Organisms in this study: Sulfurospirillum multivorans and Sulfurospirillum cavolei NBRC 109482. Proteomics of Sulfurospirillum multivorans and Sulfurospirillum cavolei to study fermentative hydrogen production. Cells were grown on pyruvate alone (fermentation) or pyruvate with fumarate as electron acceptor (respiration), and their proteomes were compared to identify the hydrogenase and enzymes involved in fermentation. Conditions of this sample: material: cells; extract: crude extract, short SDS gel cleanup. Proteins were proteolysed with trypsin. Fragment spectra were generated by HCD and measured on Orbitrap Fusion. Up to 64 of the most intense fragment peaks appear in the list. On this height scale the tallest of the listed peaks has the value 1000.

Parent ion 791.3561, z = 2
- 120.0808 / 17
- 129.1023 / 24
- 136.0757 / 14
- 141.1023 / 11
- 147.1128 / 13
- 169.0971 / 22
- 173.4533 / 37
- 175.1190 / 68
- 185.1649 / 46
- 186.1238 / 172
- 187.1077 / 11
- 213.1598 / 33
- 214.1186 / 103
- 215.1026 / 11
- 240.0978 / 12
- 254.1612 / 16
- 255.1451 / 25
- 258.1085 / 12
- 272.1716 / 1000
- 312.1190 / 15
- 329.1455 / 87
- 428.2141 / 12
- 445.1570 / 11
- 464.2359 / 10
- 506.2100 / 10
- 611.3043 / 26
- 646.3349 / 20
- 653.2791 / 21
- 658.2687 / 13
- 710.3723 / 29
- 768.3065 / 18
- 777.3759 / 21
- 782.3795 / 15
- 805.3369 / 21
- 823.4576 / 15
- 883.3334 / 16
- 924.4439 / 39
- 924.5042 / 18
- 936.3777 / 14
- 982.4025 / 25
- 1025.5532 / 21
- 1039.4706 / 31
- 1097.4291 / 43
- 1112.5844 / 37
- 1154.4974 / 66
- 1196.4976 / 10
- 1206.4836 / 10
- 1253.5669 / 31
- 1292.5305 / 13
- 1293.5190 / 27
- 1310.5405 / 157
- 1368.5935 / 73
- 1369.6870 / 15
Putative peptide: NVDVDDFMMKDPR - 0.99
Mods: none
Formula: C66H104N18O23S2
Theoretical neutral mass: 1580.6963 Da
Intensity explained: 79%
Cleavages seen: 9 of 12
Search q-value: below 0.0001
Precursor neutral mass: 1580.698 Da
Peak assignments: 272.1716 y2 | 186.1238 a2 | 1310.5405 b11 | 214.1186 b2 | 329.1455 b3 | 1368.5935 y11 | 175.1190 y1 | 1154.4974 y9 | 924.4439 y7 | 1039.4706 y8 | 1253.5669 y10 | 1293.5190 b11-17 | 255.1451 y2-17 | 777.3759 y6 | 805.3369 b7 | 646.3349 y5 | 120.0808 immonium F | 254.1612 y2-18 | 312.1190 b3-17 | 936.3777 b8 | 1292.5305 b11-18 | 658.2687 b6 | 428.2141 b4 | 187.1077 int. VD-28 | 215.1026 int. VD | 445.1570 int. DVDD | 506.2100 int. MMKD
Likely co-fragmented peptide: LVEQSTTIVFDTTK [z=2] - 147.1128 y1 | 213.1598 b2 | 464.2359 y4 | 611.3043 y5 | 710.3723 y6 | 823.4576 y7 | 924.5042 y8 | 1025.5532 y9 | 1112.5844 y10 | 1369.6870 y12